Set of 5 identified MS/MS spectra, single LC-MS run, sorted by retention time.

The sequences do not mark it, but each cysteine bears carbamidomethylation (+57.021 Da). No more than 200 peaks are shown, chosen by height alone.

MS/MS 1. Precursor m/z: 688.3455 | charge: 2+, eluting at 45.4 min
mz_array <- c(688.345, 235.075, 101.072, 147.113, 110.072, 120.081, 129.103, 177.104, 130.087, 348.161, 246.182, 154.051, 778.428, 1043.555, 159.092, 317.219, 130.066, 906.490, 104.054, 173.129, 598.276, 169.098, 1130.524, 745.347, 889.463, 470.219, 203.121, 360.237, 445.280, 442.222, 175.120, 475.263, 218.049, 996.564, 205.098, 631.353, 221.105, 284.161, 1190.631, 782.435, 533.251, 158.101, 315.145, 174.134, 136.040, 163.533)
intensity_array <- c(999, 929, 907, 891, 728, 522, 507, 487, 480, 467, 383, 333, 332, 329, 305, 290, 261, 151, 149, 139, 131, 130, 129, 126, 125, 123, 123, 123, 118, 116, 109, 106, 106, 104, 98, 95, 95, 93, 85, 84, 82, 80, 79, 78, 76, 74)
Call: GFQHQFWQAVK, probability 0.90
Mods: none
Elemental formula: C66H90N18O15
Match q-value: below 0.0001
Peak annotations:
147.113	y1
246.182	y2
317.219	y3
445.280	y4
631.353	y5
778.428	y6
906.490	y7
1043.555	y8
205.098	b2
470.219	b4
598.276	b5
745.347	b6
1130.524	b9
129.103	y1-H2O
130.087	y1-NH3
889.463	y7-NH3
315.145	b3-H2O
177.104	a2
442.222	a4
533.251	int FWQA
101.072	imm. Q
110.072	imm. H
120.081	imm. F
159.092	imm. W

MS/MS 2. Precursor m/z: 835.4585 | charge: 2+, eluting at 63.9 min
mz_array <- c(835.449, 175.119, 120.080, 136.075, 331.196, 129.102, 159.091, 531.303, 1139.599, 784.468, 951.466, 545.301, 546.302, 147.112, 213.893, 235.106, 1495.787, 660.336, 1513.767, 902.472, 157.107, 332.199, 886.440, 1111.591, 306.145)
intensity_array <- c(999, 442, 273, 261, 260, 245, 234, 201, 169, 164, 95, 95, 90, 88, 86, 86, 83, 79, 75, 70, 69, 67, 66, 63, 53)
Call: RTGLSIGVPEEVAWR, probability 0.90
Mods: none
Elemental formula: C74H120N22O22
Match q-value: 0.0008
Peak annotations:
175.119	y1
531.303	y4
886.440	y7
784.468	b8
1139.599	b11
1495.787	b14
157.107	y1-H2O
835.449	prec^2+
159.091	imm. W

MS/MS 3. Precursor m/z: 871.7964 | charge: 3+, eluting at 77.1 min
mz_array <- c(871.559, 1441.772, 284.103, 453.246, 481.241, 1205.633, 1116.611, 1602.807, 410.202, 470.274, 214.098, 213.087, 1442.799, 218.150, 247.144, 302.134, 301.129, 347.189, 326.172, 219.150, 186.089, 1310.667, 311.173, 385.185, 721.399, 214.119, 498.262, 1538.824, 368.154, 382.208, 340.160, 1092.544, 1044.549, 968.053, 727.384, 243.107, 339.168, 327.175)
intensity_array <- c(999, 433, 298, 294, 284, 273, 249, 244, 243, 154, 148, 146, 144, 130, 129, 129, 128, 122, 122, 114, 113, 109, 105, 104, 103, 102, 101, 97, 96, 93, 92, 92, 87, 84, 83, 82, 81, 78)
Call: AAANGIVFIGPPSNVLEM(ox)AGNKVEAK, probability 0.90
Mods: oxidation on M18
Elemental formula: C115H189N31O36S
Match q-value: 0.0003
Peak annotations:
218.150	y2
347.189	y3
1092.544	y10
1205.633	y11
1602.807	y15
214.119	b3
385.185	b5
498.262	b6
1441.772	y14-CH4SO
1538.824	y15-CH4SO
368.154	b5-NH3
481.241	b6-NH3
727.384	b8-NH3
470.274	a6
243.107	int ANG
339.168	int GPPS

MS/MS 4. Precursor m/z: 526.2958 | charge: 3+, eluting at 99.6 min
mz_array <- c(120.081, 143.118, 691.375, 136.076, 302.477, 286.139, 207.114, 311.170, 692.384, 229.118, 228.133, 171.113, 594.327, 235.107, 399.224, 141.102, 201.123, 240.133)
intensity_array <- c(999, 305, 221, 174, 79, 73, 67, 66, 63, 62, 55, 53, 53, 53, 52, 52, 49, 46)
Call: AVDLVQLFPAAAYAK, probability 0.90
Mods: none
Elemental formula: C75H117N17O20
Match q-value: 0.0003
Peak annotations:
594.327	y6
691.375	y7
171.113	b2
286.139	b3
399.224	b4
201.123	y2-NH3
143.118	a2
207.114	int AY-CO
228.133	int VQ
229.118	int DL
235.107	int AY
240.133	int PAA
311.170	int PAAA
120.081	imm. F
136.076	imm. Y
692.384	y7 isotope

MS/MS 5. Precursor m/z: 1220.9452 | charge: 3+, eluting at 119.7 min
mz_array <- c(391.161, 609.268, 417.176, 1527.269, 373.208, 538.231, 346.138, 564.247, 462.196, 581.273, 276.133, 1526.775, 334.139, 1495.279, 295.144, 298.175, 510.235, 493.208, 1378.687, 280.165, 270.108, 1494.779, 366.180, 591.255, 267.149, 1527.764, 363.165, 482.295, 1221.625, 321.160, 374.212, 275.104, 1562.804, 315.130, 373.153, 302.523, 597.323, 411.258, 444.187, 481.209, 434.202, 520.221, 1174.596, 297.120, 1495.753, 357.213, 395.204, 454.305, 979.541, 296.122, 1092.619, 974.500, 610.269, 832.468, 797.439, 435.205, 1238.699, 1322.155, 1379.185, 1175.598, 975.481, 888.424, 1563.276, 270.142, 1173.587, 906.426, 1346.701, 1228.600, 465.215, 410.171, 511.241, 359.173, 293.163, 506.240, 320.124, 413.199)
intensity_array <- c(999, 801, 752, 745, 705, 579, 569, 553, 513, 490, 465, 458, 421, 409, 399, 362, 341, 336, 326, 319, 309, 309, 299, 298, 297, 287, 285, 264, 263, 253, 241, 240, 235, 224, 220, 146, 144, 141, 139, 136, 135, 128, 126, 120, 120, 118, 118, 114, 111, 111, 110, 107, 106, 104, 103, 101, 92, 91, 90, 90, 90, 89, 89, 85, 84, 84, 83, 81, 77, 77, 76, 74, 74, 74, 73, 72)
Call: DGAFFAPTVLADVTPEM(ox)NVYREELFGPAAVVYR, probability 0.90
Mods: oxidation on M17
Elemental formula: C168H250N40O50S
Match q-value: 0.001
Peak annotations:
832.468	y8
979.541	y9
1092.619	y10
1526.775	y27^2+
391.161	b4
538.231	b5
609.268	b6
906.426	b9
321.160	y2-NH3
1494.779	y27-CH4SO^2+
373.153	b4-H2O
520.221	b5-H2O
591.255	b6-H2O
888.424	b9-H2O
363.165	a4
510.235	a5
581.273	a6
276.133	int GAF
280.165	int PTV-H2O
298.175	int PTV
366.180	int AFF
411.258	int PTVL
482.295	int PTVLA
597.323	int PTVLAD
511.241	a5 isotope
610.269	b6 isotope
1495.279	y27-CH4SO^2+ isotope
1527.269	y27^2+ isotope
1527.764	y27^2+ 2nd isotope

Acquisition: The sample was obtained from Microbacterium sp. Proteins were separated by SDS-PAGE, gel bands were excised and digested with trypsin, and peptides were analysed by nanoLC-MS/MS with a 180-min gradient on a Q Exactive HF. Sample details: strain: HG3. The protease here was trypsin. The instrument used was Q Exactive HF.